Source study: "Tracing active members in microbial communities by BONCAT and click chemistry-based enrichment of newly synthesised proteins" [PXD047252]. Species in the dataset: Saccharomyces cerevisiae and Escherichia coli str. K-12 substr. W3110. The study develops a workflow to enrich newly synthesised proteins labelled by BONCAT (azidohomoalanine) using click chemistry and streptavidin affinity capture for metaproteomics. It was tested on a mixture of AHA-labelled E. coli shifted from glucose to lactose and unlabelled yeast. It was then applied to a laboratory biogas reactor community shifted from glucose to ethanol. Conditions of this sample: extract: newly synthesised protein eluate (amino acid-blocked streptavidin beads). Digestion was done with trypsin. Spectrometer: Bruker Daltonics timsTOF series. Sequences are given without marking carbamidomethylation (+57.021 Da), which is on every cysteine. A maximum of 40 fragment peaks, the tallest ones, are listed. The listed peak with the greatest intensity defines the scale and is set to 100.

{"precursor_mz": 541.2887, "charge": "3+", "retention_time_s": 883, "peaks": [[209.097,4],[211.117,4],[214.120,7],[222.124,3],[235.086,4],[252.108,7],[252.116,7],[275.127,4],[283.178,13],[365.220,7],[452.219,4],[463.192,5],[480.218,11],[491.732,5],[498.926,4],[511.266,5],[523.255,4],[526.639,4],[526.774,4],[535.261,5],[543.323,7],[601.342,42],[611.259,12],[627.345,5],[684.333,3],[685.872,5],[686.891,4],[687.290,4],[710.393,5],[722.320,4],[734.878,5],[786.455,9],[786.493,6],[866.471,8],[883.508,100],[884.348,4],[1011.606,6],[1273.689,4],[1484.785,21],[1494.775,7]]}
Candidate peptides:
* HNVEMKPGKGGQLAR (99%)
Formula: C68H116N24O20S; Precursor error: -4.7 ppm; Intensity explained: 73%; Bond coverage: 8 of 14; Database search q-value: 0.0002; Protein match: Large ribosomal subunit protein uL2 (rplB, P60424); Protein positions: 142-156
Peak assignments: y6 601.342, y7++ 365.220, y8 786.455, y9 883.508, y10 1011.606, y13++ 685.872, y14 1484.785, b2 252.108, b4 480.218, b5 611.259, b9++ 511.266, y9-NH3 866.471, y12-H2O++ 627.345, b2-NH3 235.086, b4-NH3 463.192, b6-NH3 722.320, int. NV 214.120, int. KPG 283.178